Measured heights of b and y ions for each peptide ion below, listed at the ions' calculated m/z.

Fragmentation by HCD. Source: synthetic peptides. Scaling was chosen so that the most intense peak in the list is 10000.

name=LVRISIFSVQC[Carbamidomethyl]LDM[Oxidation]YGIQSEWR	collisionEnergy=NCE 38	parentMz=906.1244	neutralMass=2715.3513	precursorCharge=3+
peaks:
175.119; 5801 [y1+]
213.160; 1320 [b2+]
361.198; 7056 [y2+]
369.261; 1444 [b3+]
490.241; 1125 [y3+]
569.377; 1791 [b5+]
577.273; 3867 [y4+]
682.461; 3914 [b6+]
705.331; 4189 [y5+]
818.416; 2209 [y6+]
829.529; 2842 [b7+]
875.437; 10000 [y7+]
916.561; 7007 [b8+]
1015.630; 3987 [b9+]
1038.500; 5078 [y8+]
1143.688; 3198 [b10+]
1300.563; 1195 [y10+]
1531.830; 1385 [b13+]

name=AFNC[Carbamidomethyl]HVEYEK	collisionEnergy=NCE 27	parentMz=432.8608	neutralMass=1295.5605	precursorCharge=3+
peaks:
147.113; 1538 [y1+]
219.113; 1343 [b2+]
220.113; 179 [y3++]
276.155; 542 [y2+]
333.156; 37 [b3+]
334.169; 58 [y5++]
402.698; 1295 [y6++]
439.219; 1129 [y3+]
482.713; 2654 [y7++]
511.213; 544 [b8++]
539.735; 10000 [y8++]
568.261; 1514 [y4+]
613.269; 5508 [y9++]
667.330; 1630 [y5+]
804.389; 2078 [y6+]
858.356; 80 [b7+]
964.419; 572 [y7+]
1078.462; 88 [y8+]

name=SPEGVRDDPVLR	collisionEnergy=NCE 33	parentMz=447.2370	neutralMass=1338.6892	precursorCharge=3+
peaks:
175.119; 2382 [y1+]
185.092; 1464 [b2+]
242.666; 307 [y4++]
288.203; 645 [y2+]
314.135; 239 [b3+]
371.180; 159 [b7++]
387.271; 339 [y3+]
428.693; 124 [b8++]
435.743; 351 [y7++]
470.225; 45 [b5+]
484.324; 8247 [y4+]
513.788; 7090 [y9++]
578.309; 10000 [y10++]
583.296; 297 [b11++]
599.351; 386 [y5+]
626.836; 2072 [y11++]
714.378; 304 [y6+]
856.380; 50 [b8+]